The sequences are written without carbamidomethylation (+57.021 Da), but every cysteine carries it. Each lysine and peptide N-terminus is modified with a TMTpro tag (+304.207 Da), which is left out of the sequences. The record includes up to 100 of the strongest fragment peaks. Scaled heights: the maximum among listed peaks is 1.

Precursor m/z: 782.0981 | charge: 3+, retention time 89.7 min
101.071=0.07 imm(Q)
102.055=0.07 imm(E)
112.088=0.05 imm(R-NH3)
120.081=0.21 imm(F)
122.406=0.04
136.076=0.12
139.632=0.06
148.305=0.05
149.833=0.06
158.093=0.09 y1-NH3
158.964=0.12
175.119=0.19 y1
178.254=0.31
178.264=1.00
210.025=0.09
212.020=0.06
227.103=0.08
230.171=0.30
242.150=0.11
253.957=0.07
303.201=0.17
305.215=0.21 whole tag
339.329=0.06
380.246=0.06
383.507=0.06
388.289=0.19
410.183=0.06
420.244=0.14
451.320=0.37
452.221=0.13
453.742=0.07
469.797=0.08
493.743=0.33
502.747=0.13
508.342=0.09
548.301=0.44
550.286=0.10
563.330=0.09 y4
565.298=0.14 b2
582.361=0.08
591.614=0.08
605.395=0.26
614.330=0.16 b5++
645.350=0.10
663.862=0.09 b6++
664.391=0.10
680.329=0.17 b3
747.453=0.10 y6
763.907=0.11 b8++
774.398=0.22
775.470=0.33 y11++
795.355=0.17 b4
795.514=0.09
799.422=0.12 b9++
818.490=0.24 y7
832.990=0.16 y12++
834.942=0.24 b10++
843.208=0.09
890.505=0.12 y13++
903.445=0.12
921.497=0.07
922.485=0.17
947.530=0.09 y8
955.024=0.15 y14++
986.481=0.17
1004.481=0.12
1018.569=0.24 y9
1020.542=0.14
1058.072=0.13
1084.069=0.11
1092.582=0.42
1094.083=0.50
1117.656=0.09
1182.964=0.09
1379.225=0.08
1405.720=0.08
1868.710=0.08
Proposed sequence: MEDDKVAEAAIQIFR (0.99)
Mods: only the fixed ones | Monoisotopic mass: 2343.2754 Da | Matched intensity: 30% | Bonds covered: 12 of 14 | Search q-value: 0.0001 | From protein: Sister chromatid cohesion protein PDS5 homolog A (Pds5a, Q6A026) | Residues: 688-702 | Species: Mus musculus | Observed mass: 2343.272 Da | Residues whose order the peaks leave open: Q12-F14

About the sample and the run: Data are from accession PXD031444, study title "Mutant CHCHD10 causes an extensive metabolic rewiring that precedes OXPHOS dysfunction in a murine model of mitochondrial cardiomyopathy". Source organism: Mus musculus. Experimental condition: material: heart. The peptides come from proteins digested with trypsin. Measured on Orbitrap Fusion Lumos (HCD).